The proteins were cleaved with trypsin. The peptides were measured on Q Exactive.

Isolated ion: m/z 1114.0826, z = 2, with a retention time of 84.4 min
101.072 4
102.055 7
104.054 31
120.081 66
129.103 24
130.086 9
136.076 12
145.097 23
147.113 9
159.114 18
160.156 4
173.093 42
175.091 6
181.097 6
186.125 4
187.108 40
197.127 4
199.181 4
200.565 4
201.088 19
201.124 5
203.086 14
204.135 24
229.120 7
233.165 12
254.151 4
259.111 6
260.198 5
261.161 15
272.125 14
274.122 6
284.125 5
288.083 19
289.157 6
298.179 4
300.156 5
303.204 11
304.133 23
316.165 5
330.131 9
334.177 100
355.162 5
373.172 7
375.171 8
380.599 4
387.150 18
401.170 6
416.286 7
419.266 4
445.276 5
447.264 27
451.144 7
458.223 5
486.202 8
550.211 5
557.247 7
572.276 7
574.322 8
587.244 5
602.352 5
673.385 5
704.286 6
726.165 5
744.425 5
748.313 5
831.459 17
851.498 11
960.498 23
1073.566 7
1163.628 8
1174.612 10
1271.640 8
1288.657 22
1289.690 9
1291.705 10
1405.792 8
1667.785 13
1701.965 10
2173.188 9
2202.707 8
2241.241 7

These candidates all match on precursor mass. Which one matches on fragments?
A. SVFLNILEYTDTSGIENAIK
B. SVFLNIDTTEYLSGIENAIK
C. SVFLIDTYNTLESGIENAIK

SVFLIDTYNTLESGIENAIK (C). A count of matched b and y ions gives 9 for A, 9 for B and 14 for C.

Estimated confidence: 0.99
Peak labels:
- 334.177: b3
- 120.081: Imm-F
- 187.108: b2
- 447.264: b4
- 129.103: y1-H2O
- 960.498: y9
- 1288.657: y12
- 159.114: a2
- 831.459: y8
- 261.161: int FL
- 1667.785: y15
- 233.165: int FL-CO
- 136.076: Imm-Y
- 1174.612: y11
- 147.113: y1
- 130.086: y1-NH3
- 574.322: y5
- 1271.640: y12-NH3
- 102.055: Imm-E
- 1073.566: y10
- 229.120: int ID
- 744.425: y7
- 458.223: int NTLE
- 300.156: int GIE
- 445.276: y4
- 316.165: b3-H2O
- 260.198: y2
- 201.124: int ID-CO
- 419.266: a4
Likely also present: TAMAEAEVGDDVYGDDPTVIKLETFAADLVGK (3+), giving b2 173.093, y2 204.135, y3 303.204, b3 304.133, b4 375.171, y4 416.286, y6 602.352, y7 673.385, b7 704.286, y11 1163.628